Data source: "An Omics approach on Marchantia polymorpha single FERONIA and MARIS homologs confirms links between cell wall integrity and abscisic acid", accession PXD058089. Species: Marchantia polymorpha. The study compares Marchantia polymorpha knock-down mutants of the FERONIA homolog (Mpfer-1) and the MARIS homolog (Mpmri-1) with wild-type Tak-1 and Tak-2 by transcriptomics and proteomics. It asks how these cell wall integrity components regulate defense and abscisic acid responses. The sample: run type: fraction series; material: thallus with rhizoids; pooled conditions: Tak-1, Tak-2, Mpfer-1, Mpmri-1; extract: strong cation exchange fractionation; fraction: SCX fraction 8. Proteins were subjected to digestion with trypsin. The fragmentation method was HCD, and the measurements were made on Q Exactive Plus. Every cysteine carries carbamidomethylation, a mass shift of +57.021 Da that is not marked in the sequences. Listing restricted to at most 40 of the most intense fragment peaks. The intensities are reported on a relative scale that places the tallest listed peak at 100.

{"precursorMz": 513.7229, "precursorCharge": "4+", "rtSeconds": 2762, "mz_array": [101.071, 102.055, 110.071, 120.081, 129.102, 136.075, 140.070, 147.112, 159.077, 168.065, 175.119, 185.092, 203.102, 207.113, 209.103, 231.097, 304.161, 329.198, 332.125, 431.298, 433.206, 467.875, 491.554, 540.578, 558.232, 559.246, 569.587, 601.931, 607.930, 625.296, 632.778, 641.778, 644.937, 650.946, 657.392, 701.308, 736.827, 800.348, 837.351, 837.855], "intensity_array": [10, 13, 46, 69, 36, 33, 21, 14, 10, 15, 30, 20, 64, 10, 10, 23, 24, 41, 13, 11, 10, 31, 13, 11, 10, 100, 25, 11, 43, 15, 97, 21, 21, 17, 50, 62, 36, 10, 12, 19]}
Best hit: TEDSFAHFPSNRDDEER
Probability: 99%
Modified residues: none
Error: +0.4 ppm
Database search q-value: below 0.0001
Observed mass: 2050.862 Da
Fragment annotation: y1 = 175.119, y2 = 304.161, y3 = 433.206, y9(2+) = 559.246, y10(2+) = 632.778, y11(2+) = 701.308, y11(3+) = 467.875, y12(2+) = 736.827, y12(3+) = 491.554, y13(3+) = 540.578, y14(3+) = 569.587, y15(3+) = 607.930, y16(3+) = 650.946, b2 = 231.097, a2 = 203.102, int. PS = 185.092, int. AH = 209.103, imm(E) = 102.055, imm(H) = 110.071, imm(F) = 120.081